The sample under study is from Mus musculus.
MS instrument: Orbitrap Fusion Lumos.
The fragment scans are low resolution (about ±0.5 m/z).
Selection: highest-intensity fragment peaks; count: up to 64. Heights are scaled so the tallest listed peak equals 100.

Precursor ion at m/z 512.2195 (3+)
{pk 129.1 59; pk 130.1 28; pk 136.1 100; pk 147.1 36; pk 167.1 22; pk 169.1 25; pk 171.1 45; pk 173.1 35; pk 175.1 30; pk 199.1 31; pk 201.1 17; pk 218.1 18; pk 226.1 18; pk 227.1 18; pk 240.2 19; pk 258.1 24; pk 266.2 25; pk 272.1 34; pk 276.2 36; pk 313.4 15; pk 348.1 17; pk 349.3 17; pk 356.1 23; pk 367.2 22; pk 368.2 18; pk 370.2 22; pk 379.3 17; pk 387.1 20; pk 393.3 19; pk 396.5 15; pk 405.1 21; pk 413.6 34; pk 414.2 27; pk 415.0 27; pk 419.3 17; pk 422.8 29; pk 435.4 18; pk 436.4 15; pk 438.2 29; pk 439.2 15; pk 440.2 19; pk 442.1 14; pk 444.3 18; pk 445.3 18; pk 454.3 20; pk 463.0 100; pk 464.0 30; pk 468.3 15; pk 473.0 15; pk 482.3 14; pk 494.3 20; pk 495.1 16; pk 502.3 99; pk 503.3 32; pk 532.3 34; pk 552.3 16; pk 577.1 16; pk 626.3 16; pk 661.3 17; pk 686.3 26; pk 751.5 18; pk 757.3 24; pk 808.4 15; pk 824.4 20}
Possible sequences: {"TPPAANQAS[Phospho]DPEEK": "almost certain, 99%"}
Mods: phosphorylation on S9
Formula: C60H96N17O28P
Theoretical neutral mass: 1533.6348 Da
Precursor error: +1.2 ppm
Intensity explained: 32%
Cleavages seen: 8 of 13
Protein: Purkinje cell protein 4-like protein 1 (Pcp4l1, Q6W8Q3)
Residues: 8-21
Protein's organism: Mus musculus
Residues whose order the peaks leave open: T1-P2, P3-A4, Q7-D10
Identified fragments: 129.1: y1-H2O | 147.1: y1 | 171.1: a2 | 199.1: b2 | 258.1: y2-H2O | 276.2: y2 | 367.2: b4 | 379.3: y7-H3PO4(2+) | 405.1: y3 | 438.2: b5 | 468.3: b10-H3PO4(2+) | 502.3: y4 | 503.3: y4 iso1 | 552.3: b6 | 686.3: y6-H3PO4 | 757.3: y7-H3PO4